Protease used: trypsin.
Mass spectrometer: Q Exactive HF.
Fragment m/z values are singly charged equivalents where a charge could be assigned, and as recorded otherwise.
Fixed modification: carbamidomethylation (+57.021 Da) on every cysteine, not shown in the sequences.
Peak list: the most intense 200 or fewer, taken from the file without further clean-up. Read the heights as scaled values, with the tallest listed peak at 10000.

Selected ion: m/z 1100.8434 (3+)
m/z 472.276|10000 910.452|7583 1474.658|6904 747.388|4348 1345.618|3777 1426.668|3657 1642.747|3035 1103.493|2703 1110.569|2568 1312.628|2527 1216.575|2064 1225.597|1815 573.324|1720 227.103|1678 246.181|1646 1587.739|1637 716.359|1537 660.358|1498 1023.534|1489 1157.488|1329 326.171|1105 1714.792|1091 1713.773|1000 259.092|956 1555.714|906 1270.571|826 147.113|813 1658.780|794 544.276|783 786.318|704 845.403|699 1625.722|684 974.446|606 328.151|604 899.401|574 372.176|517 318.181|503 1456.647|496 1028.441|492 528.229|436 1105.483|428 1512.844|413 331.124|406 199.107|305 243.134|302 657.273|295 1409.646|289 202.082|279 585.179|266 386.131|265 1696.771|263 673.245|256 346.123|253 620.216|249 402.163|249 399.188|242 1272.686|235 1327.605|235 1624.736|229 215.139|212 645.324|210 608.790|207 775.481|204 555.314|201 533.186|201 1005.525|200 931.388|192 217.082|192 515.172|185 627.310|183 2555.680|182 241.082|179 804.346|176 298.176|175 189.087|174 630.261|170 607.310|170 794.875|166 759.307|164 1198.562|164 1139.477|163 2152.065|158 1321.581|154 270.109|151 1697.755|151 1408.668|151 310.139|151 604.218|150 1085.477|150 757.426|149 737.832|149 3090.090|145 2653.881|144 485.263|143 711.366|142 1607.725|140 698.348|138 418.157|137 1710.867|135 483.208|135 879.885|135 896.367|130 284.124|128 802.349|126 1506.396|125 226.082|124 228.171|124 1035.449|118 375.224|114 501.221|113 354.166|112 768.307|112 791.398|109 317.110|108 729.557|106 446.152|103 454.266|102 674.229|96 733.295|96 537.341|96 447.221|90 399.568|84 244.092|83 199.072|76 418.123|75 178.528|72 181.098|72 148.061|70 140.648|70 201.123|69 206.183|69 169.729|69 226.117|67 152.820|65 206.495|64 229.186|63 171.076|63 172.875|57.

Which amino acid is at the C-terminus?
Lysine, written K.

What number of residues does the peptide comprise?
Residue count: 30.

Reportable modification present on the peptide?
No modification to report.

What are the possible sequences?
IGFPETAEEELEEIASENSDSIYSSTPEVK
Reliability: 99%

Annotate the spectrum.
147.113: y_1
171.076: internal-ST-H2O
181.098: internal-TP-H2O
189.087: internal-ST
199.072: internal-SE-H2O
199.107: internal-TP
201.123: internal-SI
202.082: internal-NS
215.139: internal-EL-CO
217.082: internal-SE
226.082: internal-EN-H2O
227.103: internal-PE
228.171: y_2-H2O
241.082: internal-EE-H2O
243.134: internal-EL
244.092: internal-EN
246.181: y_2
259.092: internal-EE
310.139: internal-PET-H2O
317.110: internal-NSD
318.181: b_3
326.171: internal-PEV
328.151: internal-PET
331.124: internal-SEN
354.166: internal-EEL-H2O
372.176: internal-EEL
375.224: y_3
399.188: internal-PETA
402.163: internal-ASEN
418.157: internal-SENS
446.152: internal-ENSD
447.221: y_8-NH3(2+)
454.266: y_4-H2O
472.276: y_4
485.263: internal-LEEI
501.221: internal-EEEL
528.229: internal-PETAE
544.276: b_5
555.314: y_5-H2O
573.324: y_5
627.310: b_6-H2O
645.324: b_6
657.273: internal-PETAEE
660.358: y_6
698.348: b_7-H2O
716.359: b_7
747.388: y_7
845.403: b_8
910.452: y_8
974.446: b_9
1005.525: y_9-H2O
1023.534: y_9
1085.477: b_10-H2O
1103.493: b_10
1110.569: y_10
1198.562: b_11-H2O
1216.575: b_11
1225.597: y_11
1312.628: y_12
1327.605: b_12-H2O
1345.618: b_12
1408.668: y_13-H2O
1409.646: y_13-NH3
1426.668: y_13
1456.647: b_13-H2O
1474.658: b_13
1555.714: y_14
1587.739: b_14
1624.736: y_15-H2O
1625.722: y_15-NH3
1642.747: y_15
1658.780: b_15
1713.773: y_16

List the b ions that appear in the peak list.
b3, b5, b6, b7, b8, b9, b10, b11, b12, b13, b14 and b15.